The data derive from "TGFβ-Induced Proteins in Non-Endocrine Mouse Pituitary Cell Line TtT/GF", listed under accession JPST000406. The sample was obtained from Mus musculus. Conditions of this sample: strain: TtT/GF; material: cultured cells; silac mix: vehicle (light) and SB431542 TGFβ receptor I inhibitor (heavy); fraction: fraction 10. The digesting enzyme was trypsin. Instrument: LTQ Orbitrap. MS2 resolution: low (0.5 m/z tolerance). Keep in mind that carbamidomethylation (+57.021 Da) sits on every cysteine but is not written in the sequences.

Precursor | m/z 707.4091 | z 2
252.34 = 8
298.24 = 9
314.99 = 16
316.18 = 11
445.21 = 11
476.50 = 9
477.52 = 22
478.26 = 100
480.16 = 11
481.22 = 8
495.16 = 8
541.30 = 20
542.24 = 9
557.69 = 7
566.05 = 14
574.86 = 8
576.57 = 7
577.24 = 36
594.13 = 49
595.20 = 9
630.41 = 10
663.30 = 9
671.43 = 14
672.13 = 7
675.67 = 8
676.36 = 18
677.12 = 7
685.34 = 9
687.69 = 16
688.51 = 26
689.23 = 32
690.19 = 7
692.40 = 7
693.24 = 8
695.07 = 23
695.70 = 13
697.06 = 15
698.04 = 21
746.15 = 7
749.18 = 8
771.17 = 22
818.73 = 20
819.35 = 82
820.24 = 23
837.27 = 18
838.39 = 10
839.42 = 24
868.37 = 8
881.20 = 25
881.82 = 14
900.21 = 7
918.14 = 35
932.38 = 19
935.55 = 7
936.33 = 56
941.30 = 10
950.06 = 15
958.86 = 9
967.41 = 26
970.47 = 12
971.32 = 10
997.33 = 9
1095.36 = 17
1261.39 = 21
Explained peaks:
478.26	y4
577.24	y5
676.36	y6
819.35	b7-H2O
820.24	b7-H2O 13C
837.27	b7
838.39	b7 13C
839.42	y7
936.33	b8
967.41	y8
1261.39	b11
First choice: FSVLQYVVPEVK(+6)
Reliability: 99%
Lower-ranked matches: none found
Mods: a heavy SILAC label on K12
Monoisotopic mass: 1412.8011 Da
Bond coverage: 6 of 11
Species: Mus musculus
Measured neutral mass: 1412.804 Da
Residues whose order the peaks leave open: F1-L4, P9-V11